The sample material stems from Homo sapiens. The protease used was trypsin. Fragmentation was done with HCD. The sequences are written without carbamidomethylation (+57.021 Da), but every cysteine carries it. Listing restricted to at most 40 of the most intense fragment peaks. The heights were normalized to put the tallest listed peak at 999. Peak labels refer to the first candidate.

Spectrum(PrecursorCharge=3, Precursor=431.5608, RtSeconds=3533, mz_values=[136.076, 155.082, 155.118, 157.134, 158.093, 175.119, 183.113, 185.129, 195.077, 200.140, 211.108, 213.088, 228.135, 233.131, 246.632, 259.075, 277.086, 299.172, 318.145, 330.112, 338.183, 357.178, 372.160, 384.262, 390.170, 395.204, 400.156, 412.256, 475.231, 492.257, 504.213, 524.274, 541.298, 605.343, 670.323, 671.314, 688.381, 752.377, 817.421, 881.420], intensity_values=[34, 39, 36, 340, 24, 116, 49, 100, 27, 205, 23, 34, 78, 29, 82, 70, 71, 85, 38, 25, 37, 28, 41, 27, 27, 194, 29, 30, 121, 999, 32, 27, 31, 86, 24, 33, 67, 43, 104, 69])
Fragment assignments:
175.12: y1
338.18: y2
395.20: y3
492.26: y4
246.63: y4^2+
605.34: y5
752.38: y6
881.42: y7
185.13: b2
299.17: b3
412.26: b4
541.30: b5
158.09: y1-NH3
475.23: y4-NH3
688.38: y6-CH4SO
817.42: y7-CH4SO
524.27: b5-NH3
670.32: b6-H2O
671.31: b6-NH3
157.13: a2
384.26: a4
155.08: internal PG
200.14: internal LN-CO
228.14: internal LN
259.08: internal EM(ox)-H2O
277.09: internal EM(ox)
318.15: internal PGY
357.18: internal NIE
372.16: internal IEM(ox)-H2O
390.17: internal IEM(ox)
504.21: internal NIEM(ox)
136.08: immonium Y
Candidates:
#1 ALNIEM(ox)LPGYR	0.99
PTMs: oxidation on M6 | Molecular formula: C57H93N15O17S | Theoretical neutral mass: 1291.6595 Da | Precursor mass error: +0.9 ppm | Bond coverage: 9 of 10 | From protein: Procollagen galactosyltransferase 2 (COLGALT2, Q8IYK4) | Organism: Homo sapiens | Observed mass: 1291.661 Da